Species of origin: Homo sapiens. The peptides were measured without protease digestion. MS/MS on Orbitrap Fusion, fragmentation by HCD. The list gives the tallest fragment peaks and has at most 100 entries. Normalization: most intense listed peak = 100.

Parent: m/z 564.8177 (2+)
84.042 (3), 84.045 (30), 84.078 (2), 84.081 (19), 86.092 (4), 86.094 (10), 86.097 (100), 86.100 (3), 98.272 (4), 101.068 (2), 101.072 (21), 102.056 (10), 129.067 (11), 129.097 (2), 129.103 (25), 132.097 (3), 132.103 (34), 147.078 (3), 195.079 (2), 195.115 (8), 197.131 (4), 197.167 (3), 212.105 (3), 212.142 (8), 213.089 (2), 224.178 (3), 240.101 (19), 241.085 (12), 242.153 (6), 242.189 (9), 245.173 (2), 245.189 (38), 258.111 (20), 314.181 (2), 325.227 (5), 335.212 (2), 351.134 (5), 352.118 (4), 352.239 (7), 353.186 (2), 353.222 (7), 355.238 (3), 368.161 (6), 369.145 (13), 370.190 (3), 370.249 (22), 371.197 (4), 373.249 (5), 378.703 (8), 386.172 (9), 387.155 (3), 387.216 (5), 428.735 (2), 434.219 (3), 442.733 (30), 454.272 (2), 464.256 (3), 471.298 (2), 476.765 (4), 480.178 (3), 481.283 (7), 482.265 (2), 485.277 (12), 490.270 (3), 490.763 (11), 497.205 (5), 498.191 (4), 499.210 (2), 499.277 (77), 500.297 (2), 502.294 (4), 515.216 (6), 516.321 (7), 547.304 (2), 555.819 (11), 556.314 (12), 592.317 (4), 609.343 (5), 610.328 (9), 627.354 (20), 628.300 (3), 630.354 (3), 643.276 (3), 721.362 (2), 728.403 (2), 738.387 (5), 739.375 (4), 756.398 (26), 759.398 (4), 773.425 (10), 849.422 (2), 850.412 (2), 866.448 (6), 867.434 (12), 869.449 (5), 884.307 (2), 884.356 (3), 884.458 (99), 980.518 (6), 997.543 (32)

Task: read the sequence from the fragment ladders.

The precursor m/z of 564.8177 at charge 2+ translates to a neutral mass of 1127.621 Da.

y series from the C-terminal end, starting value H2O + H+ (19.018):
y1 132.103: +113.085 = L/I
y2 245.189: +113.086 = L/I
y3 373.249: +128.060 = Q
y4 502.294: +129.045 = E
y5 630.354: +128.060 = Q
y6 759.398: +129.044 = E
From the last y ion to the intact peptide (MH+): 369.23 = an unassigned stretch

Starting from a proton (1.007), the b series reads from the N-terminus:
b2 242.189: +241.182 = a gap, perhaps K + L/I
b3 370.249: +128.060 = Q
b5 627.354: +257.105 = a gap, perhaps A + W, or E + Q
b6 756.398: +129.044 = E
b7 884.458: +128.060 = Q
b8 997.543: +113.085 = L/I
Mass difference, last b ion to MH+ minus H2O: 113.07 = L/I

Result: <241.182>QEQEQLL, incomplete where a mass is shown. L = Leu or Ile.

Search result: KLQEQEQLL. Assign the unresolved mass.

241.182 Da is KL, whose residues add up to 241.179.
Peptide mass: 1127.619 Da (calculated).

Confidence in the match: 0.99
Interpreted peaks:
| m/z | ion |
|---|---|
| 132.103 | y1 |
| 245.189 | y2 |
| 373.249 | y3 |
| 502.294 | y4 |
| 630.354 | y5 |
| 759.398 | y6 |
| 242.189 | b2 |
| 370.249 | b3 |
| 627.354 | b5 |
| 314.181 | b5++ |
| 756.398 | b6 |
| 378.703 | b6++ |
| 884.458 | b7 |
| 442.733 | b7++ |
| 997.543 | b8 |
| 499.277 | b8++ |
| 355.238 | y3-H2O |
| 869.449 | y7-H2O |
| 224.178 | b2-H2O |
| 352.239 | b3-H2O |
| 353.222 | b3-NH3 |
| 481.283 | b4-H2O |
| 482.265 | b4-NH3 |
| 609.343 | b5-H2O |
| 610.328 | b5-NH3 |
| 738.387 | b6-H2O |
| 739.375 | b6-NH3 |
| 370.190 | b6-NH3++ |
| 866.448 | b7-H2O |
| 867.434 | b7-NH3 |
| 434.219 | b7-NH3++ |
| 980.518 | b8-NH3 |
| 490.270 | b8-H2O++ |
| 490.763 | b8-NH3++ |
| 728.403 | a6 |
| 555.819 | precursor-H2O++ |
| 556.314 | precursor-NH3++ |
| 240.101 | QE-H2O internal |
| 242.153 | LQ internal |
| 258.111 | QE internal |
| 353.186 | LQE-H2O internal |
| 368.161 | QEQ-H2O internal |
| 369.145 | EQE-H2O internal |
| 371.197 | LQE internal |
| 386.172 | QEQ internal |
| 387.155 | EQE internal |
| 515.216 | QEQE internal |
| 84.045 | imm E-H2O |
| 84.081 | imm K-NH3 |
| 86.097 | imm L/I |
| 101.072 | imm Q |
| 102.056 | imm E |